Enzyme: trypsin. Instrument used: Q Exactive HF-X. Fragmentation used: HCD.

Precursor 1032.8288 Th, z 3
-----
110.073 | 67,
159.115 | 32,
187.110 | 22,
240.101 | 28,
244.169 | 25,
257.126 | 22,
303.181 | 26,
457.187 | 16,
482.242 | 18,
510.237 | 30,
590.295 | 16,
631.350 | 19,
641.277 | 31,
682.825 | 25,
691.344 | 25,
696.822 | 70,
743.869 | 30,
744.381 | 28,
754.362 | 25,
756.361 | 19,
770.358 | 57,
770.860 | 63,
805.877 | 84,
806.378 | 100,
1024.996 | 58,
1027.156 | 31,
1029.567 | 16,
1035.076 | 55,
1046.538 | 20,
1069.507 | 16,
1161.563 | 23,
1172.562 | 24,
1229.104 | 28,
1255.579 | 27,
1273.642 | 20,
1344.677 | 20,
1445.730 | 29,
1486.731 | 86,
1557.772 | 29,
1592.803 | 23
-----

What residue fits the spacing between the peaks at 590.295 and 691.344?
Subtraction gives 101.049, which matches the residue mass of threonine (T) (101.048).

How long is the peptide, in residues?
A total of 28 residues.

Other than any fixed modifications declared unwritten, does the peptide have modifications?
No, none.

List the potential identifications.
SVADHMLSIDADHFAPLDDQNLTTGEQR
Estimated confidence: confident, 99%

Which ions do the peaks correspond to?
303.181	y2
590.295	y5
691.344	y6
1046.538	y9
1161.563	y10
1486.731	y13
743.869	y13^2
1557.772	y14
187.110	b2
510.237	b5
641.277	b6
754.362	b7
1069.507	b10
1255.579	b12
696.822	b13^2
770.358	b14^2
805.877	b15^2
159.115	a2
482.242	a5
1027.156	precursor-17^3
110.073	imm(H)
770.860	b14^2 13C
806.378	b15^2 13C

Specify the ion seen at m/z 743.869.
You are looking at y13^2 at m/z 743.869, which corresponds to the last 13 residues (PLDDQNLTTGEQR), charge 2+.

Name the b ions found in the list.
b2, b5, b6, b7, b10, b12, b13, b14 and b15.

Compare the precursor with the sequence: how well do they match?
The deviation from the calculated m/z of 1032.8158 is +12.6 ppm.

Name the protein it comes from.
Maltose epimerase (KIJ07_03305, A0ABS7V249, Leuconostoc gelidum), residues 186 to 213; it is shared, with other genes numbering 2.